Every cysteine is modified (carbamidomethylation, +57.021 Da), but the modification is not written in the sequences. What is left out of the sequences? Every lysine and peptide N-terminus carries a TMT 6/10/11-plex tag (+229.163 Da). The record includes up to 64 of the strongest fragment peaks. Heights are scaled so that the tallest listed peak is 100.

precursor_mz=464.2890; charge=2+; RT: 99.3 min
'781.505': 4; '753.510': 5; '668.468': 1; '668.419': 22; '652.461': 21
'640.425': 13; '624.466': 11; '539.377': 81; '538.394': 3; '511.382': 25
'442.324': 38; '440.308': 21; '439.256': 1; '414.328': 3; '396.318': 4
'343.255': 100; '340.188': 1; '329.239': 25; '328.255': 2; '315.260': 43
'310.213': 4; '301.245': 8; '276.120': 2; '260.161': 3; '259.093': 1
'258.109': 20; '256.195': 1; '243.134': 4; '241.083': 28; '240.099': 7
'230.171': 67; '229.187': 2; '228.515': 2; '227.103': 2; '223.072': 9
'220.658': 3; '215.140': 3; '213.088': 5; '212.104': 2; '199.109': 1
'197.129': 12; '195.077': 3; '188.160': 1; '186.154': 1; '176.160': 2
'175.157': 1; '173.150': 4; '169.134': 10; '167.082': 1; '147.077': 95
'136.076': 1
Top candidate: LVPLEAG
Probability correct: 90%
Mods: only the fixed ones | Elemental formula: C40[13C]4H75N8[15N]O12 | Precursor mass error: -0.6 ppm | Share of listed intensity explained: 75% | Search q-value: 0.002 | From protein: TATA-binding protein-associated factor MOT1 (MOT1, P32333) | Protein positions: 1222-1228 | Species: Saccharomyces cerevisiae | Termini: one end was not made by the enzyme | Order not shown by the fragments: A6-G7
Interpreted peaks: 147.077 y2 | 276.120 y3 | 343.255 b1 | 442.324 b2 | 539.377 b3 | 652.461 b4 | 781.505 b5 | 258.109 y3-H2O | 315.260 a1 | 414.328 a2 | 511.382 a3 | 624.466 a4 | 753.510 a5 | 169.134 internal-VP-CO | 197.129 internal-VP | 215.140 internal-LE-CO | 243.134 internal-LE | 310.213 internal-VPL | 340.188 internal-PLE | 439.256 internal-VPLE | 230.171 whole tag

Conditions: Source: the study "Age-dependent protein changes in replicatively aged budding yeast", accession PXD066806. The origin of the sample is Saccharomyces cerevisiae. Recorded for this sample: strain: BY4743 (diploid); material: isolated nuclei. The proteins were cleaved with trypsin. MS/MS acquired on Q Exactive.